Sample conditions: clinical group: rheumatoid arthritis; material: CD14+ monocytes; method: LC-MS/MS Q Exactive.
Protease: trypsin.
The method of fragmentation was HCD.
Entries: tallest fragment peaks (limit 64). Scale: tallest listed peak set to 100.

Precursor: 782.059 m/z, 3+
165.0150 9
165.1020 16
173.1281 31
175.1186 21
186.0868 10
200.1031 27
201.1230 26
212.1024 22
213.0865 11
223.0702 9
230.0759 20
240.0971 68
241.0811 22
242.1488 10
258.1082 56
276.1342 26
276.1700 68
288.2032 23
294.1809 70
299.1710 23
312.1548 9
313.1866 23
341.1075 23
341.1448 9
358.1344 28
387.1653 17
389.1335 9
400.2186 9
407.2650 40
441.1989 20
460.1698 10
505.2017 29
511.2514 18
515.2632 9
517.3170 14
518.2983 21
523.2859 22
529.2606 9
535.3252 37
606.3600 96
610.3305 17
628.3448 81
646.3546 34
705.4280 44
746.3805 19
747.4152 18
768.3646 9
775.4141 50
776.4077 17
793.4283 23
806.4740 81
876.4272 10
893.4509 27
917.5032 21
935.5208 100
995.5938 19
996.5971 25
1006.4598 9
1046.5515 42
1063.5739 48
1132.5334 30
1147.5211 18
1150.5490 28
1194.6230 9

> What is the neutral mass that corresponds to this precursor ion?
Take the m/z, subtract 1.00728, multiply what remains by 3, and you get 2343.155 Da.

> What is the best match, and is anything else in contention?
EQFKIFQNDMQETVAQLFK
Match confidence: 99%

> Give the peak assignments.
173.1281 -> internal TV-28, 200.1031 -> internal AQ, 201.1230 -> internal TV, 230.0759 -> internal ND, 240.0971 -> b2-18, 241.0811 -> b2-17, 242.1488 -> internal QL, 258.1082 -> b2, 276.1342 -> internal QF, 276.1700 -> y2-18, 294.1809 -> y2, 299.1710 -> internal VAQ, 313.1866 -> internal AQL, 358.1344 -> internal QND, 387.1653 -> b3-18, 400.2186 -> internal TVAQ, 407.2650 -> y3, 505.2017 -> internal FQND, 515.2632 -> b4-18, 518.2983 -> y4-17, 523.2859 -> y9-18^2+, 535.3252 -> y4, 606.3600 -> y5, 628.3448 -> b5-18, 646.3546 -> b5, 705.4280 -> y6, 775.4141 -> b6-18, 776.4077 -> b6-17, 793.4283 -> b6, 806.4740 -> y7, 917.5032 -> y8-18, 935.5208 -> y8, 1046.5515 -> y9-17, 1063.5739 -> y9, 1132.5334 -> b9-18, 1150.5490 -> b9, 1194.6230 -> y10

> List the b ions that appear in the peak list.
b2, b5, b6 and b9.

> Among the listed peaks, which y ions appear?
y2, y3, y4, y5, y6, y7, y8, y9 and y10.

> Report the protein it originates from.
Multimerin-1 (MMRN1, Q13201), residues 393 to 411.

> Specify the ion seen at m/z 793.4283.
For m/z 793.4283, the assignment is b6: the first 6 residues (EQFKIF), charge 1+.